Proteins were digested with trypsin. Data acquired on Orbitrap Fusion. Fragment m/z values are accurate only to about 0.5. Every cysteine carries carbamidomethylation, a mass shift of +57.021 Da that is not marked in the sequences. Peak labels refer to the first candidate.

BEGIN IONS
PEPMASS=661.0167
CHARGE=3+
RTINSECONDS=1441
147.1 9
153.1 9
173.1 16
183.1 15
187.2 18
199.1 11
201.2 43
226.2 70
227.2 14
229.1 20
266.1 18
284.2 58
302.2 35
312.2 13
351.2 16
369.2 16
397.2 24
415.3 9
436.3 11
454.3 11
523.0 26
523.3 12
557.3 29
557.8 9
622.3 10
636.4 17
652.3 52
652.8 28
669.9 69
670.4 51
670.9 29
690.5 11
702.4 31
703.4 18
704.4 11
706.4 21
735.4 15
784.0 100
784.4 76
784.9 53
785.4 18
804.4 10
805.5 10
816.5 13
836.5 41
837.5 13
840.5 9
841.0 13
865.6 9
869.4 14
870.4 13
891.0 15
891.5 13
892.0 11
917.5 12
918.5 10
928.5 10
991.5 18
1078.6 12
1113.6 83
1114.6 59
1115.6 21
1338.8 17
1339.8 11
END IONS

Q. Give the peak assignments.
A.
m/z 147.1: y1
m/z 702.4: y6
m/z 816.5: y7
m/z 917.5: y8
m/z 1113.6: y10
m/z 557.3: y10 2+
m/z 1338.8: y12
m/z 669.9: y12 2+
m/z 735.4: y13 2+
m/z 784.0: y14 2+
m/z 523.3: y14 3+
m/z 891.0: y16 2+
m/z 201.2: b2
m/z 302.2: b3
m/z 415.3: b4
m/z 183.1: b2-H2O
m/z 284.2: b3-H2O
m/z 397.2: b4-H2O
m/z 173.1: a2
m/z 840.5: y15 2+ or a8
m/z 703.4: y6 13C
m/z 1114.6: y10 13C
m/z 1339.8: y12 13C

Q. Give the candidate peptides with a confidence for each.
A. EATLPMPKPVTNPSEIEK, very strong, 99%

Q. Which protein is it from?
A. 5-formaminoimidazole-4-carboxamide-1-(beta)-D-ribofuranosyl 5'-monophosphate synthetase (purP, A9A1D3), residues 116 to 133.

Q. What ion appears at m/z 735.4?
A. m/z: 735.4 | Ion: y13 2+ | Description: the last 13 residues (MPKPVTNPSEIEK), charge 2+

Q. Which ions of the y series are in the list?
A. y1, y6, y7, y8, y10, y12, y13, y14 and y16.